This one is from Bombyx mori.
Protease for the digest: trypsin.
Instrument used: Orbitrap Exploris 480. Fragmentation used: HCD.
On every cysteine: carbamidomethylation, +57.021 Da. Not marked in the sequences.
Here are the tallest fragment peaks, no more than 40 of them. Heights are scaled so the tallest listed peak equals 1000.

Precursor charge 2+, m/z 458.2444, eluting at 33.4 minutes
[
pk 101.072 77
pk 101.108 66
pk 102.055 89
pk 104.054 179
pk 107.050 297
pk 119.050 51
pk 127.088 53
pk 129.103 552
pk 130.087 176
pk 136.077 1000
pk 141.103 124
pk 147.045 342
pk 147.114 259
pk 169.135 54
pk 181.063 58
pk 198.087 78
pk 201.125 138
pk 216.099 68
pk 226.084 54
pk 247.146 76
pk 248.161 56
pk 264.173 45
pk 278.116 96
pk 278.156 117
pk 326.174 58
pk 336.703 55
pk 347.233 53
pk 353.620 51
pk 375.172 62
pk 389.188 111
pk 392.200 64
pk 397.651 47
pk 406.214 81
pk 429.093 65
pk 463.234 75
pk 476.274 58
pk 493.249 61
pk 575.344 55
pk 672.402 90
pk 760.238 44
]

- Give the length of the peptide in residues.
  Number of residues: 8.

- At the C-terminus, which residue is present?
  The residue is lysine (K).

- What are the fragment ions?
  101.072 [a1] | 101.108 [immonium K] | 102.055 [immonium E] | 129.103 [y1-H2O] | 130.087 [y1-NH3] | 147.114 [y1] | 216.099 [a2] | 226.084 [b2-H2O] | 248.161 [y2] | 336.703 [y6 2+] | 347.233 [y3] | 476.274 [y4] | 575.344 [y5] | 672.402 [y6]

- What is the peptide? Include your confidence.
  QDPVEVTK [0.99]

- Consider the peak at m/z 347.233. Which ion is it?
  m/z 347.233 is identified as y3, representing the last 3 residues (VTK), charge 1+.